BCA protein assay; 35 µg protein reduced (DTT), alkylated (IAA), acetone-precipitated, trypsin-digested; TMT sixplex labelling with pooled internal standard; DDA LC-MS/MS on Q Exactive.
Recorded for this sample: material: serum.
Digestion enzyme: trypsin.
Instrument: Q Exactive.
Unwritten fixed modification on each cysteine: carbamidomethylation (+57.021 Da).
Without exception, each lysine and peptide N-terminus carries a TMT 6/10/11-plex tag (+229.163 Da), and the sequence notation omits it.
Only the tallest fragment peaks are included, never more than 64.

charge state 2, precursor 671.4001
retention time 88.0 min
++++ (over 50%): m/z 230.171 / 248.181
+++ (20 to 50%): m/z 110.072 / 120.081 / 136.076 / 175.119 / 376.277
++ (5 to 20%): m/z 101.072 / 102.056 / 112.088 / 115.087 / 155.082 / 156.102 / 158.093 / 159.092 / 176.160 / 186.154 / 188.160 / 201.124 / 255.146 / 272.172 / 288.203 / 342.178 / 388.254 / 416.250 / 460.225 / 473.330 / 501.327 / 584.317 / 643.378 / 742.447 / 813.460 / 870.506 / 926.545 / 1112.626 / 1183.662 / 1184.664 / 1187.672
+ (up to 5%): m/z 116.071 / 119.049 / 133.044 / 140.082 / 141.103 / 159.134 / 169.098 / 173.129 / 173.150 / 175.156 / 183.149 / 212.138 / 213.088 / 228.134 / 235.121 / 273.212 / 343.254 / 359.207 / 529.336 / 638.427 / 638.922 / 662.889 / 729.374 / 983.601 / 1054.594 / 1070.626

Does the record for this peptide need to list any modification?
Negative.

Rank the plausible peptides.
1. WLNVQLSPR	almost certain, 99%

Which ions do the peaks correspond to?
imm Q at 101.072; imm R-NH3 at 112.088; y1-NH3 at 158.093; imm W at 159.092; y1 at 175.119; y4-NH3 2+ at 228.134; cleaved tag at 230.171; y2-NH3 at 255.146; y2 at 272.172; y3-NH3 at 342.178; y3 at 359.207; a1 at 388.254; b1 at 416.250; b2 at 529.336; b3 at 643.378; precursor-NH3 2+ at 662.889; b4 at 742.447; y7 at 813.460; b5 at 870.506; y8 at 926.545; b7 at 1070.626

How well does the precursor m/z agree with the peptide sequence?
Compared with the calculated m/z (671.3957), the error amounts to +6.6 ppm.

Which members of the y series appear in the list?
y1, y2, y3, y7 and y8.

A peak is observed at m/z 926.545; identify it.
For m/z 926.545, the assignment is y8: the last 8 residues (LNVQLSPR), charge 1+.